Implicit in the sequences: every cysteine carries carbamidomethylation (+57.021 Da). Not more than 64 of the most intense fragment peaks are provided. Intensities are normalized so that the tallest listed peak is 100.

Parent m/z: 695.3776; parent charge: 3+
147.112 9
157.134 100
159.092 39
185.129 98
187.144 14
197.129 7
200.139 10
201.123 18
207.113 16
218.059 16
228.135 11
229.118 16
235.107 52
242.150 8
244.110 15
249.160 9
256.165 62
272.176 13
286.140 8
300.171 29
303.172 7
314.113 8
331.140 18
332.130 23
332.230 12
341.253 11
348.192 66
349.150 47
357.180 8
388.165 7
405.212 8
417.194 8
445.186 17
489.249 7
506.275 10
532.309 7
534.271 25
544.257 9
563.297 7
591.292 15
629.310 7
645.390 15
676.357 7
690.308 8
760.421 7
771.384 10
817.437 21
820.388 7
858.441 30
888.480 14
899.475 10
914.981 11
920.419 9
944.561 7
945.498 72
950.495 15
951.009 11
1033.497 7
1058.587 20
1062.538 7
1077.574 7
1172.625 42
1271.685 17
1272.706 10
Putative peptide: ALAIGCNLVNIGAGDLAEGKK (prob. 0.99)
Theoretical neutral mass: 2083.1096 Da
Backbone bonds with an ion: 14 of 20
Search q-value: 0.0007
Organism: Nematostella vectensis
Measured neutral mass: 2083.111 Da
Fragment matches: 147.112 = y1; 157.134 = a2; 185.129 = b2; 200.139 = internal NL-CO; 201.123 = internal DL-CO; 218.059 = internal GC; 228.135 = internal NL; 229.118 = internal DL; 242.150 = internal AIG; 256.165 = b3; 286.140 = internal GDL; 331.140 = internal IGC; 332.230 = y3; 388.165 = internal CNL; 445.186 = internal IGCN; 532.309 = y5; 645.390 = y6; 760.421 = y7; 817.437 = y8; 858.441 = y17(2+); 888.480 = y9; 914.981 = y18(2+); 945.498 = y10; 950.495 = y19(2+); 1058.587 = y11; 1172.625 = y12; 1271.685 = y13

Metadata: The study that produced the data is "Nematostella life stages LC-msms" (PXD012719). This sample is of Nematostella vectensis origin. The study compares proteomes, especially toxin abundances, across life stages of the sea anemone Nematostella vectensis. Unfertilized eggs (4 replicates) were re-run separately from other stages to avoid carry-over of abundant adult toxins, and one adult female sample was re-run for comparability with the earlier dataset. Cleavage enzyme: trypsin. Acquired on Q Exactive with HCD.